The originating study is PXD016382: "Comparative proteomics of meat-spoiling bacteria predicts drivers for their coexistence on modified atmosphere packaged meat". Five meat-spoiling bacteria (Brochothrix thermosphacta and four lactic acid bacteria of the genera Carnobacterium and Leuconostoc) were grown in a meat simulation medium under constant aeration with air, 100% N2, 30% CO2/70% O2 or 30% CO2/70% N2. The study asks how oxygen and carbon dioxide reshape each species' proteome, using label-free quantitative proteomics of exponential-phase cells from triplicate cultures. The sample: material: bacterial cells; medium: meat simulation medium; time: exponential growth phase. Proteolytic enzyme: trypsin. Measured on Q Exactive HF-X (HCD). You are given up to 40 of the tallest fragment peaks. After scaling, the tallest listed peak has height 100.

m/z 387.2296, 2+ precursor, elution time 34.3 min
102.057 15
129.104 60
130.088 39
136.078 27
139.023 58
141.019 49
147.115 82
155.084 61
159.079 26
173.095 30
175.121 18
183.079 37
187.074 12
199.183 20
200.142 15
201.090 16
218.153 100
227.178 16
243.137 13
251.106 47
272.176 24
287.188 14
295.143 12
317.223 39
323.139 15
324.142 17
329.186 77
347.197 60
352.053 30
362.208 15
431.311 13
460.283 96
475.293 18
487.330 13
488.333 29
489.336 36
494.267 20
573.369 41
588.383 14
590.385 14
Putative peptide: EALLEAK (confidence 70%); EAIIEAK (confidence 30%)
Mass alone cannot separate the I and L versions.
Ions assigned for the first candidate:
102.057	a1
129.104	y1-H2O
130.088	y1-NH3
147.115	y1
173.095	a2
183.079	b2-H2O
199.183	internal LL-CO
200.142	y2-H2O
201.090	b2
218.153	y2
227.178	internal LL
243.137	internal LE
287.188	y5^2
329.186	y3-H2O
347.197	y3
460.283	y4
573.369	y5